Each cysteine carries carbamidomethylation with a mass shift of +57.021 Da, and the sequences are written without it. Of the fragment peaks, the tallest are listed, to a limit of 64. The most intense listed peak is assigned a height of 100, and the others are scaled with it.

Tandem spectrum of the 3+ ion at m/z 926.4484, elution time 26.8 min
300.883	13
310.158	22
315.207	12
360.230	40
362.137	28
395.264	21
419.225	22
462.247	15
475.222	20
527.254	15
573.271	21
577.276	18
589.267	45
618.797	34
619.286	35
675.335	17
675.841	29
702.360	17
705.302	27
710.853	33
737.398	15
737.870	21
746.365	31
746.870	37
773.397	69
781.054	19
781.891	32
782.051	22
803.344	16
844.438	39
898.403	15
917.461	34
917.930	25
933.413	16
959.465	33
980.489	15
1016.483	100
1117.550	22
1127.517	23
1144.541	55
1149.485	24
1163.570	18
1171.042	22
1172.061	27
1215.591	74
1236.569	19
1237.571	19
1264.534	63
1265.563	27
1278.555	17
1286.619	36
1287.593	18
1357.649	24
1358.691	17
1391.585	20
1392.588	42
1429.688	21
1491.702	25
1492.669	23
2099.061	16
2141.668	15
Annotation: 462.247 y4 | 577.276 y5 | 773.397 y7 | 844.438 y8 | 959.465 y9 | 1016.483 y10 | 1144.541 y11 | 1215.591 y12 | 1286.619 y13 | 1357.649 y14 | 527.254 b4 | 1236.569 b12 | 618.797 b12++ | 675.335 b13++ | 710.853 b14++ | 746.365 b15++ | 781.891 b16++ | 1127.517 y11-NH3 | 1117.550 y24-NH3++ | 737.870 b15-NH3++ | 746.870 b15++ M+1 | 1237.571 b12 M+1
Shortlist:
#1 LHFEPAGNNAQGLAAAAQGDAPVDMVGR: 90%
Modified residues: none; Elemental formula: C118H185N37O39S; Cleavages seen: 13 of 27; Protein: Lipoprotein (MXAN_6978, Q1CWY1); Protein's organism: Myxococcus xanthus; Measured neutral mass: 2776.323 Da

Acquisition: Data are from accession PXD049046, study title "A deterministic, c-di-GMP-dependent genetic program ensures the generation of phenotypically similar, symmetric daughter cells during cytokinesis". The sample under study is from Myxococcus xanthus. The sample: material: cells; treatment: biotin 100 µM and cephalexin 35 µg/ml; time: 4 h; medium: 1% CTT liquid medium; extract: streptavidin enrichment of biotinylated proteins, on-bead tryptic digest. Proteins were subjected to digestion with trypsin. Fragmentation was carried out by HCD, with Orbitrap Exploris 480 as the instrument.